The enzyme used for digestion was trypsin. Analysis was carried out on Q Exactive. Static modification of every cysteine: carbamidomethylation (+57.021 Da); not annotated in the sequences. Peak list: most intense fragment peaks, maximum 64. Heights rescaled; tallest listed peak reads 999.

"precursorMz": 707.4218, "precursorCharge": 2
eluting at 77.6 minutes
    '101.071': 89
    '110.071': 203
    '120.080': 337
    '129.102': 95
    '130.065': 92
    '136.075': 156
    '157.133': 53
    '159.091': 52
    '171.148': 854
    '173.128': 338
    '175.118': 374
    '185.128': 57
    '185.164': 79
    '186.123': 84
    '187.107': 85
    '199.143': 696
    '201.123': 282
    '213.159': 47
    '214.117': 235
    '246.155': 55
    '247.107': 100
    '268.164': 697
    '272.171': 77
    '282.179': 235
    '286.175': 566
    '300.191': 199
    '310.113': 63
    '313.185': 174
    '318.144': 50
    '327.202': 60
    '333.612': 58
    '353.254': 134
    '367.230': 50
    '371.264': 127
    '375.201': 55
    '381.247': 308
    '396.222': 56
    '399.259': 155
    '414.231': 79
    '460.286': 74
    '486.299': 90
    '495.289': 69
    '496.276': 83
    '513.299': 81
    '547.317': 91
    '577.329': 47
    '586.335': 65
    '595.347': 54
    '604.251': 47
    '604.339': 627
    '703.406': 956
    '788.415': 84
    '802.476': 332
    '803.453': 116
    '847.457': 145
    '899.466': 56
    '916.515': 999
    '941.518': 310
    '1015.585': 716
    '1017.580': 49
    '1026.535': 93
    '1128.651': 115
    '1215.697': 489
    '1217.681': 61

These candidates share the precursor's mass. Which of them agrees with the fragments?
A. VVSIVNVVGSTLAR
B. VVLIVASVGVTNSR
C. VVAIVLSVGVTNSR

Choice A (VVSIVNVVGSTLAR). The matched b and y ions number 13 for A, 3 for B and 3 for C.

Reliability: 0.99
Labelled peaks:
- y1, 175.118
- y2, 246.155
- y4, 460.286
- y5, 547.317
- y6, 604.339
- y7, 703.406
- y8, 802.476
- y9, 916.515
- y10, 1015.585
- y12, 1215.697
- b2, 199.143
- b3, 286.175
- b4, 399.259
- b3-H2O, 268.164
- b4-H2O, 381.247
- b6-NH3, 595.347
- a2, 171.148
- a4, 371.264
- int LA-CO, 157.133
- int SI-CO, 173.128
- int LA, 185.128
- int IV-CO, 185.164
- int VN-CO, 186.123
- int VS, 187.107
- int SI, 201.123
- int IV, 213.159
- int VN, 214.117
- int VSI-H2O, 282.179
- int VSI, 300.191
- int VNV, 313.185
- int IVN, 327.202
- int SIVN, 414.231